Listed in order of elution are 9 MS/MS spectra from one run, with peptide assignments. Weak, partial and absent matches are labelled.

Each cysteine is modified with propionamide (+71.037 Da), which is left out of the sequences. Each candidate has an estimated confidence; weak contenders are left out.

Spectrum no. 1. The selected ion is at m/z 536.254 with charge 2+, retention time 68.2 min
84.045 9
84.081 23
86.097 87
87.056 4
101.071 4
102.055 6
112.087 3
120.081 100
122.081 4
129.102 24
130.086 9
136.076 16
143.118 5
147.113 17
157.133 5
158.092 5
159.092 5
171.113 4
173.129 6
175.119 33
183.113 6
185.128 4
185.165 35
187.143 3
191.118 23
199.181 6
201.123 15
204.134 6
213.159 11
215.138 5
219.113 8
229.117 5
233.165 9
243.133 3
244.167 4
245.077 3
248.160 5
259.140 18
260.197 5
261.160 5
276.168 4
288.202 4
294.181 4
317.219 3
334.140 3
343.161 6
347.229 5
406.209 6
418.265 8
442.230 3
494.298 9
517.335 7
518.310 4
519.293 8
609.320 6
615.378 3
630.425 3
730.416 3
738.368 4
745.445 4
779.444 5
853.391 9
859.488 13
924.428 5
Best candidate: FADEN(deam)FSLK (firm)
Theoretical neutral mass: 1070.4920 Da | Cleavages seen: 8 of 8
Assignments: imm. E-H2O at 84.045 | imm. K-NH3 at 84.081 | imm. L/I at 86.097 | imm. E at 102.055 | imm. F at 120.081 | y1-H2O at 129.102 | y1-NH3 at 130.086 | y1 at 147.113 | SL-CO internal at 173.129 | SL-H2O internal at 183.113 | a2 at 191.118 | SL internal at 201.123 | b2 at 219.113 | DE internal at 245.077 | y2 at 260.197 | b3 at 334.140 | y3 at 347.229 | y4 at 494.298 | y5 at 609.320 | y6 at 738.368 | y7 at 853.391 | y8 at 924.428

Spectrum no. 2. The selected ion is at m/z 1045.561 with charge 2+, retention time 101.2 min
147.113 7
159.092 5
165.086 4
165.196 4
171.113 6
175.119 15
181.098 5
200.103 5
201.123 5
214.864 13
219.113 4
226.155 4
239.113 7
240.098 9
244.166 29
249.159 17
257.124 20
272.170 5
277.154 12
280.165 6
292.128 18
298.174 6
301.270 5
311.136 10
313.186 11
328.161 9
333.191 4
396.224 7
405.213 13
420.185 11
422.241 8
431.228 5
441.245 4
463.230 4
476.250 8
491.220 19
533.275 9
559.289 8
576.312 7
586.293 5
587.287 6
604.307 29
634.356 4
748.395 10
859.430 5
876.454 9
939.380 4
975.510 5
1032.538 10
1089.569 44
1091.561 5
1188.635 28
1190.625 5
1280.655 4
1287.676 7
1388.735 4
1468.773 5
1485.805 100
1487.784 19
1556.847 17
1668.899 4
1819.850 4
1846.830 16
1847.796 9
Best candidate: IYQQAPTVVGGVQNTLSWK selected as M+1 (firm)
Theoretical neutral mass: 2088.1004 Da | Cleavages seen: 14 of 18
Assignments: y1 at 147.113 | imm. W at 159.092 | QA internal at 200.103 | TV internal at 201.123 | a2 at 249.159 | QQ internal at 257.124 | b2 at 277.154 | PTV-H2O internal at 280.165 | YQ internal at 292.128 | PTV internal at 298.174 | VVGG internal at 313.186 | QQA internal at 328.161 | y2 at 333.191 | b3 at 405.213 | YQQ internal at 420.185 | YQQA internal at 491.220 | b4 at 533.275 | a5 at 576.312 | b5-H2O at 586.293 | b5-NH3 at 587.287 | b5 at 604.307 | y5 at 634.356 | y6 at 748.395 | y7-NH3 at 859.430 | y7 at 876.454 | y8 at 975.510 | y9 at 1032.538 | y10 at 1089.569 | y11 at 1188.635 | y13 at 1388.735 | y14-NH3 at 1468.773 | y14 at 1485.805 | y15 at 1556.847

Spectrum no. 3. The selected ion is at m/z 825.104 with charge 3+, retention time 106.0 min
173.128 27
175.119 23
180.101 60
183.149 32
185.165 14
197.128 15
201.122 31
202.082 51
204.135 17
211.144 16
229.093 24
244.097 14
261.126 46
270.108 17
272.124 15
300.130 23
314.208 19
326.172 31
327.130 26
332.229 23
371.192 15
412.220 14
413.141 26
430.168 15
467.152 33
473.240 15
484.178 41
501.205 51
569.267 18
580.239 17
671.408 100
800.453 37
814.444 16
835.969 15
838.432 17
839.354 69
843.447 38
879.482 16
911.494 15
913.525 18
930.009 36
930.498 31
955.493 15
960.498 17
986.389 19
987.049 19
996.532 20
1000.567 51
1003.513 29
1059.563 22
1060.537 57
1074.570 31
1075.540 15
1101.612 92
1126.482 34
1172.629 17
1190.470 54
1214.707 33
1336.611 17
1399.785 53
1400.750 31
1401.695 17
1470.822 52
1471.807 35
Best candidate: SNNNAITSTVAGQITSIEPLEKGK selected as M+1 (firm)
Theoretical neutral mass: 2471.2867 Da | Cleavages seen: 16 of 23
Assignments: b2 at 202.082 | y2 at 204.135 | NNA internal at 300.130 | y3 at 332.229 | b4-NH3 at 413.141 | b4 at 430.168 | b5-NH3 at 484.178 | b5 at 501.205 | y6 at 671.408 | y7 at 800.453 | y16^2 at 835.969 | y17^2 at 879.482 | y8 at 913.525 | y18^2 at 930.009 | y9 at 1000.567 | y10 at 1101.612 | y11 at 1214.707 | y13 at 1399.785 | y14 at 1470.822

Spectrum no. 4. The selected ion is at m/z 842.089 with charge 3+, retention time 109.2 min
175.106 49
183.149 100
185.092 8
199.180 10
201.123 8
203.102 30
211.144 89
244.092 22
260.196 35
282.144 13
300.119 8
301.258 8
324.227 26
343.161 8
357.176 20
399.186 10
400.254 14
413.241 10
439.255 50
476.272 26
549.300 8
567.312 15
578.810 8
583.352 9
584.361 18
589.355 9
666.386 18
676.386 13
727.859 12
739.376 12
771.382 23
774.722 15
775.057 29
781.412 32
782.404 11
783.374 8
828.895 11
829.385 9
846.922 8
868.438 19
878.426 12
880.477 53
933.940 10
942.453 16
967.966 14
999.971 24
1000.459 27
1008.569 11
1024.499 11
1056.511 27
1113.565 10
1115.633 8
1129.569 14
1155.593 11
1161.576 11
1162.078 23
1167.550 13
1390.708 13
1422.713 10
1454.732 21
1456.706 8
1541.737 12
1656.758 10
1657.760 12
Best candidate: TTPLLDQ(deam)VDTPSDMKGFSISELK selected as M+1 (good)
Theoretical neutral mass: 2522.2462 Da | Cleavages seen: 8 of 22
Assignments: a2 at 175.106 | b2-H2O at 185.092 | b2 at 203.102 | y2 at 260.196 | b3-H2O at 282.144 | PSD internal at 300.119 | PLL internal at 324.227 | b4 at 413.241 | PLLD internal at 439.255 | y4 at 476.272 | y5 at 589.355 | y6 at 676.386 | y16-H2O^2 at 868.438 | y8 at 880.477 | b18^2 at 967.966 | y9 at 1008.569 | b19^2 at 1024.499

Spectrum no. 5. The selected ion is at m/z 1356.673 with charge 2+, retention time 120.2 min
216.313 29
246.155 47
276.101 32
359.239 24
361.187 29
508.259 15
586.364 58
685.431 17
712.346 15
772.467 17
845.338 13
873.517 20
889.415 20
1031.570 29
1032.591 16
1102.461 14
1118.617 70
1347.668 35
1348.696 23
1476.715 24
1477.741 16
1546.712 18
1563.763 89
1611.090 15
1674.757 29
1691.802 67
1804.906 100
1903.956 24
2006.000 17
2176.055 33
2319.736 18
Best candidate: AM(ox)GLFGNTVLQSENDSGTTSVNLLAR selected as M+1 (firm)
Theoretical neutral mass: 2710.3232 Da | Cleavages seen: 16 of 25
Assignments: y2 at 246.155 | b3 at 276.101 | y3 at 359.239 | y5 at 586.364 | y6 at 685.431 | y7 at 772.467 | y8 at 873.517 | b9-H2O at 889.415 | y10 at 1031.570 | y11 at 1118.617 | y13 at 1347.668 | y14 at 1476.715 | y15-NH3 at 1546.712 | y15 at 1563.763 | y16 at 1691.802 | y17 at 1804.906 | y18 at 1903.956 | y21 at 2176.055

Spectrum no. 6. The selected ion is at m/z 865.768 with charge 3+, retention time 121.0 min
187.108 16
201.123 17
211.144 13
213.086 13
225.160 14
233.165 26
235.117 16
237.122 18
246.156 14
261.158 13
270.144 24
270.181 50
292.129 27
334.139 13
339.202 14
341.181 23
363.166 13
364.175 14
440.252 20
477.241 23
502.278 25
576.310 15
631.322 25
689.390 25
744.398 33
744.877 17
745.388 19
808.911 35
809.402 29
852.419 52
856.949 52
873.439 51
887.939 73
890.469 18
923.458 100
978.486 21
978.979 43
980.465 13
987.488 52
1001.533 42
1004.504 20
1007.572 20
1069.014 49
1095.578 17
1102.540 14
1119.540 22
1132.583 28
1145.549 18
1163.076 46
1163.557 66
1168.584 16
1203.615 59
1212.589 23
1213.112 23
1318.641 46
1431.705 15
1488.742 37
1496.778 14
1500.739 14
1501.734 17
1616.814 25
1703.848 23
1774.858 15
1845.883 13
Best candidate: AVVSTYQAASGAGLDAMKELEQQAR selected as M+1 (firm)
Theoretical neutral mass: 2593.2806 Da | Cleavages seen: 20 of 24
Assignments: VS internal at 187.108 | y2 at 246.156 | b3 at 270.181 | YQ internal at 292.129 | b4-H2O at 339.202 | YQA internal at 363.166 | b5-H2O at 440.252 | y4 at 502.278 | y5 at 631.322 | y6 at 744.398 | y13^2 at 744.877 | y15^2 at 808.911 | y16^2 at 852.419 | y7 at 873.439 | y17^2 at 887.939 | y18^2 at 923.458 | b10 at 978.486 | y19-NH3^2 at 978.979 | y19^2 at 987.488 | y8 at 1001.533 | y20^2 at 1069.014 | b22-NH3^2 at 1102.540 | y21^2 at 1119.540 | y9 at 1132.583 | b13-H2O at 1145.549 | b13 at 1163.557 | y10 at 1203.615 | y23^2 at 1212.589 | y11 at 1318.641 | y12 at 1431.705 | y13 at 1488.742 | y15 at 1616.814 | y16 at 1703.848 | y17 at 1774.858 | y18 at 1845.883

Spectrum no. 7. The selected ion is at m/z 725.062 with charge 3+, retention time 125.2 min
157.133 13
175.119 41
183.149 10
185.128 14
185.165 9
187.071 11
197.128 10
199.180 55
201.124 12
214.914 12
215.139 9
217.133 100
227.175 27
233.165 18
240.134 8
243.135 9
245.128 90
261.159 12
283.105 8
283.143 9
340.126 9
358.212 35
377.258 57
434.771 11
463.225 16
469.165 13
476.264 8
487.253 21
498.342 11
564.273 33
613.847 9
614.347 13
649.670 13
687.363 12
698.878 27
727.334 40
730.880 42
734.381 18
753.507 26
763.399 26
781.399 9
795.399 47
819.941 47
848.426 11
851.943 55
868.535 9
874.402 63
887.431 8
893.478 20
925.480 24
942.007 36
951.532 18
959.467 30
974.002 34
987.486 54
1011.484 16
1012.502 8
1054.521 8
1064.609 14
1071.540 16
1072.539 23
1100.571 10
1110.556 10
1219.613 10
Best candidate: LLPFLETMATADDVRPLIR selected as M+2 (fair)
Assignments: y1 at 175.119 | a2 at 199.180 | b2 at 227.175 | y6^2 at 377.258 | y7^2 at 434.771 | y4 at 498.342 | y11^2 at 613.847 | y11^2 13C at 614.347 | y6 at 753.507 | y7 at 868.535

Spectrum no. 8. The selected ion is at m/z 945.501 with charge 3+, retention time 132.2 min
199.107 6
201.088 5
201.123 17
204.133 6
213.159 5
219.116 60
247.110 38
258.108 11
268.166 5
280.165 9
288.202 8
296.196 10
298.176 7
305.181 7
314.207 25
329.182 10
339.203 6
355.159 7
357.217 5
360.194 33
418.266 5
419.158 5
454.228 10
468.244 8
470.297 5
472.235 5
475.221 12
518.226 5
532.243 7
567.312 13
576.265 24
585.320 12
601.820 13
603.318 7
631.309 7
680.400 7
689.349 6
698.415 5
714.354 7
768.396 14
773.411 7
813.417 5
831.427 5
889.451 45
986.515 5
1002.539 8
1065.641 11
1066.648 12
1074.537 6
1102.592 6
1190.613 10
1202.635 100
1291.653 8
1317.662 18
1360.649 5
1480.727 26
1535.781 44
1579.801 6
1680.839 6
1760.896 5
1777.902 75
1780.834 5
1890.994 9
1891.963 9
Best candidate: MILDGVTVLLPTVYDPSELRSDITGK selected as M+2 (good)
Theoretical neutral mass: 2831.4990 Da | Cleavages seen: 12 of 25
Assignments: y4-NH3^2 at 201.123 | y2 at 204.133 | PTV-H2O internal at 280.165 | TVL-H2O internal at 296.196 | PTV internal at 298.176 | y3 at 305.181 | TVL internal at 314.207 | y4 at 418.266 | VYDP internal at 475.221 | PTVYD internal at 576.265 | y11^2 at 601.820 | y16^2 at 889.451 | y18^2 at 1002.539 | y20^2 at 1102.592 | y11 at 1202.635 | y12 at 1317.662 | y13 at 1480.727 | y14 at 1579.801 | y15 at 1680.839 | y16 at 1777.902 | y17 at 1890.994

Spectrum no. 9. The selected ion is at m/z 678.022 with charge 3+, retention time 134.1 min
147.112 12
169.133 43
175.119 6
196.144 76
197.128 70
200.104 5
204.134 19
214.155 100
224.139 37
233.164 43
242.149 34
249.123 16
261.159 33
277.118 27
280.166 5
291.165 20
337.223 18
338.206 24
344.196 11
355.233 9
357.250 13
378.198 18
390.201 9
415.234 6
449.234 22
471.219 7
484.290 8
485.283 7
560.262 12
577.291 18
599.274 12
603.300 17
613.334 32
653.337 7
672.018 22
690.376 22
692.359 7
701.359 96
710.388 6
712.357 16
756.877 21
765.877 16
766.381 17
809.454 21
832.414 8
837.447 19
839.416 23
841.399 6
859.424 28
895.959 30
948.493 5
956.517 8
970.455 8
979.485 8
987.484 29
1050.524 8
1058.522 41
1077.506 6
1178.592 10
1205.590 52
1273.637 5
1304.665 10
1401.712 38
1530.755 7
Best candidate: no peptide assigned

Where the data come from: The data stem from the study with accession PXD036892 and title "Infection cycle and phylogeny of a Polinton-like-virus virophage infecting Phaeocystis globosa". The study isolates and characterises a virophage (PgVV-14T) that co-infects the alga Phaeocystis globosa together with the giant virus PgV-14T. Proteomics was done on purified viral particles, a virophage-only lysate, and infected versus control cells at early, middle and late infection (4, 6 and 8 h). Sample conditions: method: Q Exactive HF. The digesting enzyme was trypsin. These are HCD spectra.